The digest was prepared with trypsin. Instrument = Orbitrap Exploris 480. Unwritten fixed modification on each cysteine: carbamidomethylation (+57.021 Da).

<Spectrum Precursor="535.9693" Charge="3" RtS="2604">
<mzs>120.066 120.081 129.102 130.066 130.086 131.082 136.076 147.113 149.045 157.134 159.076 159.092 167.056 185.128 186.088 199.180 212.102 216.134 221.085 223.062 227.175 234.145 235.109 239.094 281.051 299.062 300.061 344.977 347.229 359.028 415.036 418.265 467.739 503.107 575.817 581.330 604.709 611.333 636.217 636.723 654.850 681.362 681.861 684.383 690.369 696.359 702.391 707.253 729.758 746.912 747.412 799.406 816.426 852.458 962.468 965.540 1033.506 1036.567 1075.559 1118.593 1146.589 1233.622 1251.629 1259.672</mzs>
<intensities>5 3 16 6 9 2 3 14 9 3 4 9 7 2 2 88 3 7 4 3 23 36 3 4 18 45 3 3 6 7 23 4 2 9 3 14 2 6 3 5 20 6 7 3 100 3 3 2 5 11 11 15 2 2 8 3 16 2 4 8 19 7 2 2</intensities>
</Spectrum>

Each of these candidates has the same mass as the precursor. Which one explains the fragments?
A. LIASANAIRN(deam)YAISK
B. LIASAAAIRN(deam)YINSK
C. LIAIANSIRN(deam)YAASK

A, that is, LIASANAIRN(deam)YAISK. Matched fragment ions of the b and y series: 15 for A, 8 for B and 6 for C.

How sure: near certain, 99%
Annotated peaks:
y13(2+) 690.369
a2 199.180
y2 234.145
b2 227.175
y12(2+) 654.850
y1-H2O 129.102
y1 147.113
y5 581.330
y14(2+)+i 747.412
y14(2+) 746.912
y1-NH3 130.086
y2-H2O 216.134
y13-NH3(2+) 681.861
y13-H2O(2+) 681.362
y11(2+) 611.333
y3 347.229
y4 418.265
internal-AS 159.076
Y immonium 136.076
internal-IA-CO 157.134
y6 696.359
y8 965.540
internal-YA 235.109
y10(2+) 575.817
internal-AN 186.088
internal-AS-CO 131.082
b12 1259.672
internal-IA 185.128
y7 852.458